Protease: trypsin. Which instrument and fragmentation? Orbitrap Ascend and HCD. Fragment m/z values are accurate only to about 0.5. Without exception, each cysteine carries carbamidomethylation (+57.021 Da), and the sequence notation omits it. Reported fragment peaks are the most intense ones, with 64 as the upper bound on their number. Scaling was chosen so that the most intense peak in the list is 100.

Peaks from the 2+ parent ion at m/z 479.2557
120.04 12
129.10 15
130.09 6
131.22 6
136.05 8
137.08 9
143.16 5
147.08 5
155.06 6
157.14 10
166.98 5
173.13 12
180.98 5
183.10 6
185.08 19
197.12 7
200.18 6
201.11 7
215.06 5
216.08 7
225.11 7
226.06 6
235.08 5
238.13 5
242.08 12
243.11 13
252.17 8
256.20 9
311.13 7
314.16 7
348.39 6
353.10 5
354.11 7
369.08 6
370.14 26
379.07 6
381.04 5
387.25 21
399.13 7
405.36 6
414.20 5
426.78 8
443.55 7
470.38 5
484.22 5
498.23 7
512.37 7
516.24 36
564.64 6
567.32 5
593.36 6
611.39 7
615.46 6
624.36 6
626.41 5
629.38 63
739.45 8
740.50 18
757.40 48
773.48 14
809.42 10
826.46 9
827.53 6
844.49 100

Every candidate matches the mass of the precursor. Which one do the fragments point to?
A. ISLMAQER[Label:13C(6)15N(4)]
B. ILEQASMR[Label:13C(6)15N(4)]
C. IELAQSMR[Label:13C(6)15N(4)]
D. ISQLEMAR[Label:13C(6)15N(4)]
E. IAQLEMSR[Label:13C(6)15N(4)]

Selected: D, ISQLEMAR[Label:13C(6)15N(4)].

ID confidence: confident, 99%
Ions assigned: 185.08: y_1, 256.20: y_2, 387.25: y_3, 516.24: y_4, 629.38: y_5, 757.40: y_6, 844.49: y_7, 201.11: b_2, 773.48: b_7, 498.23: y_4-H2O, 611.39: y_5-H2O, 739.45: y_6-H2O, 826.46: y_7-H2O, 183.10: b_2-H2O, 311.13: b_3-H2O, 173.13: a_2, 370.14: y_3-NH3 or y_6-H2O++